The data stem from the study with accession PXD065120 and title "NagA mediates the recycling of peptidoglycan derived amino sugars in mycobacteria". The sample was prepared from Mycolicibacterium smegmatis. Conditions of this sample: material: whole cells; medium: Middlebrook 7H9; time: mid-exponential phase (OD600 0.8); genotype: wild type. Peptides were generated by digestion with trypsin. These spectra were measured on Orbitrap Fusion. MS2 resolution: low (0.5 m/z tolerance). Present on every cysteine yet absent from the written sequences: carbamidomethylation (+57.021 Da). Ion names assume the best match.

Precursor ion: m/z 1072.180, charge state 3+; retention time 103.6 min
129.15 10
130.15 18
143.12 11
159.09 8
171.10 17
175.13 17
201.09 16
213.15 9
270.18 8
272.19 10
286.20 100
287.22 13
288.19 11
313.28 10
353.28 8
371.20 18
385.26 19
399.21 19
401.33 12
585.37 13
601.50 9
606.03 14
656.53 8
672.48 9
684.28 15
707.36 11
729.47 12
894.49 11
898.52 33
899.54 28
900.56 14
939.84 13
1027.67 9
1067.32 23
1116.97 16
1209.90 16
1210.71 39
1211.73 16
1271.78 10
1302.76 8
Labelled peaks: 175.13 y1; 288.19 y2; 385.26 y3; 672.48 y6; 401.33 y7²⁺; 898.52 y8; 1210.71 y11; 606.03 y11²⁺; 707.36 y13²⁺; 894.49 y16²⁺; 1067.32 y19²⁺; 1116.97 y20²⁺; 1209.90 y21²⁺; 1302.76 y23²⁺; 939.84 y25³⁺; 171.10 b2; 286.20 b3; 399.21 b4; 270.18 y2-H2O; 143.12 a2; 371.20 a4; 159.09 imm. W; 1211.73 y11 13C
Putative peptide: VADLPDGEWVTEDFLDSDPSKPEGMVPIR, probability 99%
Monoisotopic mass: 3213.5176 Da; Bonds covered: 16 of 28; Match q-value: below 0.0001; From protein: N-methylhydantoinase (MSMEI_3878, I7GB01); Taxon: Mycolicibacterium smegmatis; Measured neutral mass: 3213.518 Da; Order not shown by the fragments: V1-A2, P5-D6, G7-E8, T11-D13, F14-D16, S17-D18, P19-K21, G24-V26